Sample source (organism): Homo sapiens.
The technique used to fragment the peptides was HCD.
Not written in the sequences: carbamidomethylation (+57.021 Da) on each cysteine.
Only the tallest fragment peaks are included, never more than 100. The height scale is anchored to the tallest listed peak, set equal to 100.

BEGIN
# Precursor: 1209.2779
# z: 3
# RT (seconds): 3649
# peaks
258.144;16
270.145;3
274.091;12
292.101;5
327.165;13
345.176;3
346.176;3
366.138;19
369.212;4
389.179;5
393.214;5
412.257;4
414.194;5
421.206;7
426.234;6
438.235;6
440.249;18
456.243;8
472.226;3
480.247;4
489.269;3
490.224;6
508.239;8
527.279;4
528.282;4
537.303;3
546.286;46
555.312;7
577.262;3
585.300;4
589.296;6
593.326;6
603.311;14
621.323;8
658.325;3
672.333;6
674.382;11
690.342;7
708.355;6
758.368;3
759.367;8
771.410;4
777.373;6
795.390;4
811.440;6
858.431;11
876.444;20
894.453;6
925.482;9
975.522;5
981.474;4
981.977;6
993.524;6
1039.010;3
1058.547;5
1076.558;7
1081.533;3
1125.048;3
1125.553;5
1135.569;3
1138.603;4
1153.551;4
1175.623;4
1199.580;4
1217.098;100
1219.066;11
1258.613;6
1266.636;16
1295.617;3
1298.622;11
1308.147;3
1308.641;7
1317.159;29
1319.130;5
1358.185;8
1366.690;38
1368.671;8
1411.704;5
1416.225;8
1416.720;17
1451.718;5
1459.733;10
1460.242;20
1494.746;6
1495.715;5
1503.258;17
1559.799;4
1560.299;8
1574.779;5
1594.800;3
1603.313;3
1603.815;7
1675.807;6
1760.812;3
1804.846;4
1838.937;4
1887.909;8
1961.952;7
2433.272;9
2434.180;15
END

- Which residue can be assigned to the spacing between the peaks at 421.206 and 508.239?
  Between the peaks lies a gap of 87.033, matching serine (S), for which the residue mass is 87.032.

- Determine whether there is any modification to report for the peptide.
  No modifications to list.

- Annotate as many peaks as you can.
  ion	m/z
b3	258.144
y3-NH3	345.176
a4	393.214
b4	421.206
a5	480.247
b5-H2O	490.224
b5	508.239
y5-H2O	528.282
y5	546.286
a6	593.326
b6-H2O	603.311
b6	621.323
y6	674.382
b7-H2O	690.342
b7	708.355
b8-H2O	777.373
b8	795.390
y7	811.440
b9-H2O	876.444
b9	894.453
y8	925.482
b10-H2O	975.522
y17++	981.474
y17++ isotope	981.977
b10	993.524
b11-H2O	1076.558
y19++	1081.533
y20++	1125.048
y20++ isotope	1125.553
y10	1138.603
b12-H2O	1175.623
y22++	1217.098
y23++	1266.636
y11	1298.622
y24-H2O++	1308.147
y24-NH3++	1308.641
y24++	1317.159
y25-NH3++	1358.185
y25++	1366.690
y12	1411.704
y26++	1416.225
y26++ isotope	1416.720
y27++	1459.733
y27++ isotope	1460.242
y28-NH3++	1494.746
y28++	1503.258
y29++	1559.799
y29++ isotope	1560.299
y13	1574.779
y30-NH3++	1594.800
y30++	1603.313
y30++ isotope	1603.815
y14	1675.807
y16-NH3	1887.909
y17	1961.952

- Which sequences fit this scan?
  SGLYSLSSVVTVPSSSLGTQTYICNVNHKPSNTK [0.99]